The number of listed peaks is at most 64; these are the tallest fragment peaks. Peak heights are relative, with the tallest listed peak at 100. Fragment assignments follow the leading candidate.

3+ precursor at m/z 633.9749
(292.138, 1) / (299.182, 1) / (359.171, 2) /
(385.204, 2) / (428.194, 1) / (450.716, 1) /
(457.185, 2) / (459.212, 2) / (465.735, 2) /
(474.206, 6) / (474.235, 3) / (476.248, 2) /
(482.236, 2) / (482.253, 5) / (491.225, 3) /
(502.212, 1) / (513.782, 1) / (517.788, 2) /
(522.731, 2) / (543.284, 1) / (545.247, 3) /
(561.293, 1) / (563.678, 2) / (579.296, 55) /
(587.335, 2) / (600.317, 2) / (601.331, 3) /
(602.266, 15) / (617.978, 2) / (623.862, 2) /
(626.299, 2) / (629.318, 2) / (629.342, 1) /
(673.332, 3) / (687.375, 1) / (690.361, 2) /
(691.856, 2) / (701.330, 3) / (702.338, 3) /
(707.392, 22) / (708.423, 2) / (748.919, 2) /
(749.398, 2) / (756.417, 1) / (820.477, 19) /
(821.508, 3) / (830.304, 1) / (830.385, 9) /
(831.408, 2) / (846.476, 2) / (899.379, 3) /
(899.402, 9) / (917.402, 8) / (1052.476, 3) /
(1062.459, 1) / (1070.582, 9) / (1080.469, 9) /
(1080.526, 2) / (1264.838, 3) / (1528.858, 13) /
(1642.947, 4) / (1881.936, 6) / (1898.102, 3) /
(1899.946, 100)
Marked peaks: y4+ at 482.24 | y5+ at 579.30 | y6+ at 707.39 | y7+ at 820.48 | y9+ at 1070.58 | y10++ at 600.32 | b3+ at 359.17 | b4+ at 474.21 | b5+ at 602.27 | b6+ at 701.33 | b7+ at 830.39 | b8+ at 917.40 | b8++ at 459.21 | b9+ at 1080.47 | y5-H2O+ at 561.29 | y6-NH3+ at 690.36 | b8-H2O+ at 899.40 | b9-H2O+ at 1062.46 | a6+ at 673.33 | a9+ at 1052.48 | precursor+ at 1899.95
Assignment: RSDDQVESYIKPSYGR 0.99
Theoretical neutral mass: 1898.9123 Da
Error: -4.9 ppm
Explained intensity: 73%
Cleavages seen: 10 of 15
Neutral mass: 1898.903 Da
Cleavage: one end was not made by the enzyme
Order not shown by the fragments: R1-D3, S13-R16

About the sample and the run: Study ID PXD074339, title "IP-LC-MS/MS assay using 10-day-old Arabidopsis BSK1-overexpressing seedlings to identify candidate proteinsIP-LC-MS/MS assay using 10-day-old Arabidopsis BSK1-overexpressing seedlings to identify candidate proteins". The sample under study is from Arabidopsis thaliana. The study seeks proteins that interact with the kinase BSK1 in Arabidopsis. Seedling proteins extracted in sucrose/Tris buffer, anti-GFP magnetic bead immunoprecipitation, DTT reduction, iodoacetamide alkylation, trypsin digestion; Easy-nLC 1200 coupled to timsTOF Pro LC-MS/MS. Digestion of the proteins employed trypsin. Spectra from timsTOF Pro, fragmentation method CID.